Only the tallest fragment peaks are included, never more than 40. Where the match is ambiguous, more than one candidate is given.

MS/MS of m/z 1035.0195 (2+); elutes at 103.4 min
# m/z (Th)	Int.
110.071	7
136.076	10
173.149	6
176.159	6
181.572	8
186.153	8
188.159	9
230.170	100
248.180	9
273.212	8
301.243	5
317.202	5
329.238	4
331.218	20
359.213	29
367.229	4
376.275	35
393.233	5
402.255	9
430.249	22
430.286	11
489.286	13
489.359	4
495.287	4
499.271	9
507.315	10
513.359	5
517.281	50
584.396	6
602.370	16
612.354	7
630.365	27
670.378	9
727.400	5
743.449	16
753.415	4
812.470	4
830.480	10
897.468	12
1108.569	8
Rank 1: (+229.16)-EASILSYDGSM(+15.99)YMK(+229.16) (prob. 0.99)
Theoretical neutral mass: 2068.0263 Da; Bond coverage: 10 of 13; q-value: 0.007; Order not fixed by the main ion series: Y7-D8, G9-M11
Peaks accounted for: Imm-Y at 136.08 | tag ion at 230.17 | a1 at 331.22 | b1 at 359.21 | y1 at 376.28 | a2 at 402.26 | b2 at 430.25 | a3 at 489.29 | b3-H2O at 499.27 | y2 at 507.32 | b3 at 517.28 | a4 at 602.37 | b4-H2O at 612.35 | b4 at 630.37 | y3 at 670.38 | b5 at 743.45 | y4-CH4SO at 753.42 | b6-H2O at 812.47 | b6 at 830.48 | y6-CH4SO at 897.47 | b8 at 1108.57

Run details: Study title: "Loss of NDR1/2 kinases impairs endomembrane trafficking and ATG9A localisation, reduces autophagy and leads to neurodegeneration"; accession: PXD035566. Sample from Mus musculus. Sample details: strain: C57BL/6J background; material: hippocampus; time: postnatal day 20; extract: total proteome (phospho-enrichment flow-through), high-pH reversed-phase fraction; tmt mix: 5 control and 5 Ndr1/2 double knockout hippocampi; fraction: high-pH fraction 4. Peptides were produced with trypsin as the protease. Instrument and fragmentation method: Orbitrap Eclipse, HCD.